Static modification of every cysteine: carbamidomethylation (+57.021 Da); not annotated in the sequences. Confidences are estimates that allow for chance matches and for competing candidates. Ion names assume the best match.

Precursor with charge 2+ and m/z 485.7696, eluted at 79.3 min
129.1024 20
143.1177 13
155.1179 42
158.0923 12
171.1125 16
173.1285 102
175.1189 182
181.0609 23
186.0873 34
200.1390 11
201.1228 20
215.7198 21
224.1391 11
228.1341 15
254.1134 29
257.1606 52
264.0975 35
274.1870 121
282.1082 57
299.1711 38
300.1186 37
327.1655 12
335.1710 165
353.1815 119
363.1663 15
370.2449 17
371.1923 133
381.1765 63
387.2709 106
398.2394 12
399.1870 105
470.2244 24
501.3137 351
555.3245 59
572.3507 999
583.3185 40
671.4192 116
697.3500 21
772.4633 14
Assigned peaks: {"y1": 175.1189, "y2": 274.1870, "y3": 387.2709, "y4": 501.3137, "y5": 572.3507, "y6": 671.4192, "y7": 772.4633, "b3": 300.1186, "b4": 399.1870, "b5": 470.2244, "b7": 697.3500, "y1-17": 158.0923, "y2-17": 257.1606, "y3-17": 370.2449, "y5-17": 555.3245, "b2-18": 181.0609, "b3-18": 282.1082, "b4-18": 381.1765, "a4": 371.1923, "VA-28 internal": 143.1177, "VA internal": 171.1125, "TV-28 internal": 173.1285, "AN internal": 186.0873, "NI-28 internal": 200.1390, "TV internal": 201.1228, "NI internal": 228.1341, "ANI internal": 299.1711, "VANI internal": 398.2394}
Peptide: [Gln->pyro-Glu]-QSTVANIVR
Reliability: 99%
Calculated monoisotopic mass: 969.5243 Da; Mass error: +0.3 ppm; Bond coverage: 7 of 8; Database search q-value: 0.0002; Protein match: ATP synthase subunit alpha (atpA, B9L7Y5); Protein positions: 199-207; Measured neutral mass: 969.525 Da; Residues whose order the peaks leave open: Q1-S2

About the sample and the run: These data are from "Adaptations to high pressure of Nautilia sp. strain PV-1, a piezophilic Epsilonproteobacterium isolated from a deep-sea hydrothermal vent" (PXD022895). Derived from Nautilia sp. PV-1. The sample: strain: PV-1; material: cells; genome: NZ_CP026530. Protein cleavage by trypsin. Spectrometer: Q Exactive HF.